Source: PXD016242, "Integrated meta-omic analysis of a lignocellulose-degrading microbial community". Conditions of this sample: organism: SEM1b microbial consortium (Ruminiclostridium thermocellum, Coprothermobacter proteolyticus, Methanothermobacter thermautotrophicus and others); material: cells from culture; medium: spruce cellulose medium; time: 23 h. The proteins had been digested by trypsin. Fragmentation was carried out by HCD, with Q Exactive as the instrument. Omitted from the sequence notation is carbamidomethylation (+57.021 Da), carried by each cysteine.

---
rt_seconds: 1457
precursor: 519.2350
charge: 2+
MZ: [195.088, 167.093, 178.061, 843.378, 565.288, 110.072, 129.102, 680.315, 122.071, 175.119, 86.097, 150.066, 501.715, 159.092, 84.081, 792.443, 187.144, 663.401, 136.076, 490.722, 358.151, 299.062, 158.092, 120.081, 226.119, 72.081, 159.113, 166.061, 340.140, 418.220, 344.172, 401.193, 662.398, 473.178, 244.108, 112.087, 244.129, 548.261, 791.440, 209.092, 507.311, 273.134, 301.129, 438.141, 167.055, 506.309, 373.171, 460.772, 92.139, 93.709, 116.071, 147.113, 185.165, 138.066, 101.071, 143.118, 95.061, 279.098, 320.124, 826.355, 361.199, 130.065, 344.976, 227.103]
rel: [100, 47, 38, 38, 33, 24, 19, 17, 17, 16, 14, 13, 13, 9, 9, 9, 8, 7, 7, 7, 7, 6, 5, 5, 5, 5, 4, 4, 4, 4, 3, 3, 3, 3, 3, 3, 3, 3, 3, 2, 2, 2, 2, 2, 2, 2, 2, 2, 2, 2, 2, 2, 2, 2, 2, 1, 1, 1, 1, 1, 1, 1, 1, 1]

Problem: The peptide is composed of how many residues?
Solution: Its length is 8 residues.

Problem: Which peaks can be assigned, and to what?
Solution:
m/z 175.12: y1 +R
m/z 361.20: y2 +W
m/z 418.22: y3 +G
m/z 565.29: y4 +F
m/z 680.32: y5 +D
m/z 843.38: y6 +Y
m/z 490.72: y7 2+ +H
m/z 195.09: b2 +GH
m/z 358.15: b3 +Y
m/z 473.18: b4 +D
m/z 158.09: y1-NH3
m/z 344.17: y2-NH3
m/z 401.19: y3-NH3
m/z 548.26: y4-NH3
m/z 826.36: y6-NH3
m/z 340.14: b3-H2O
m/z 167.09: a2
m/z 244.11: internal GW
m/z 273.13: internal HY-CO
m/z 279.10: internal YD
m/z 301.13: internal HY
m/z 320.12: internal DFG
m/z 110.07: Imm-H
m/z 112.09: Imm-R-NH3
m/z 120.08: Imm-F
m/z 136.08: Imm-Y
m/z 159.09: Imm-W

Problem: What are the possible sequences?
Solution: GHYDFGWR (0.99)

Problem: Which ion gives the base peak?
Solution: The peak at m/z 195.088 is the ion b2, which here means the first 2 residues (GH), charge 1+.

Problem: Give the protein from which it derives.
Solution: DUF1911 domain-containing protein (Cthe_2855, A3DJC5, Acetivibrio thermocellus), residues 195 to 202; number of other genes with the same peptide: 1.